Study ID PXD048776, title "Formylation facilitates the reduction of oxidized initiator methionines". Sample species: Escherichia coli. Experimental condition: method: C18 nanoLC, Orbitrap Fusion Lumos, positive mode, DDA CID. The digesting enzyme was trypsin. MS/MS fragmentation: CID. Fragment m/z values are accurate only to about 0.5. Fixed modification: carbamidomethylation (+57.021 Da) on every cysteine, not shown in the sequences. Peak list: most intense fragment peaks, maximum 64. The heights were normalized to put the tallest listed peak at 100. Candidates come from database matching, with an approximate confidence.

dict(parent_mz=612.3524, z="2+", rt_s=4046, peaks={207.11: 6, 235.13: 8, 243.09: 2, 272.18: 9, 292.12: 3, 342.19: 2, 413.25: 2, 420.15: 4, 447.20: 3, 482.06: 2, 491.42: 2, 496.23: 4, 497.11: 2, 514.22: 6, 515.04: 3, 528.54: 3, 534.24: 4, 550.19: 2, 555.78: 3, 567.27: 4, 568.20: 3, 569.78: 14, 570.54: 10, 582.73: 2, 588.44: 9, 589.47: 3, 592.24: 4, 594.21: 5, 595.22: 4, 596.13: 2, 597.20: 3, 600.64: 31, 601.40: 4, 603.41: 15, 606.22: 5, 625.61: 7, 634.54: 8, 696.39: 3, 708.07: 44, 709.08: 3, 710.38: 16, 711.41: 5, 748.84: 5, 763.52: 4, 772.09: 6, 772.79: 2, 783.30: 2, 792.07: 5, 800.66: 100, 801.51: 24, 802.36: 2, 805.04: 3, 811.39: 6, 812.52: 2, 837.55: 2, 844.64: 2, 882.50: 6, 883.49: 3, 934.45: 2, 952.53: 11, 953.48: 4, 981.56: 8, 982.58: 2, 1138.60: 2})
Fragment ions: 272.18 [y2+] | 710.38 [y6+] | 811.39 [y7+] | 882.50 [y8+] | 981.56 [y9+] | 491.42 [y9++] | 555.78 [y10++] | 243.09 [b2+] | 342.19 [b3+] | 413.25 [b4+] | 514.22 [b5+] | 837.55 [b8+] | 952.53 [b9+] | 496.23 [b5-H2O+] | 934.45 [b9-H2O+] | 696.39 [a7+] | 603.41 [prec-H2O++] | 497.11 [b5-H2O+ 13C] | 711.41 [y6+ 13C] | 812.52 [y7+ 13C] | 883.49 [y8+ 13C] | 953.48 [b9+ 13C] | 982.58 [y9+ 13C]
Top hit: IEVATPLLDPR
Match confidence: very high
Modified residues: none
Calculated mass: 1222.6921 Da
Mass error: -1.5 ppm
Share of listed intensity explained: 25%
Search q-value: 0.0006
Protein match: Polyphosphate kinase (ppk, P0A7B2)
Position in protein: 622-632
Species: Escherichia coli
Neutral mass: 1222.690 Da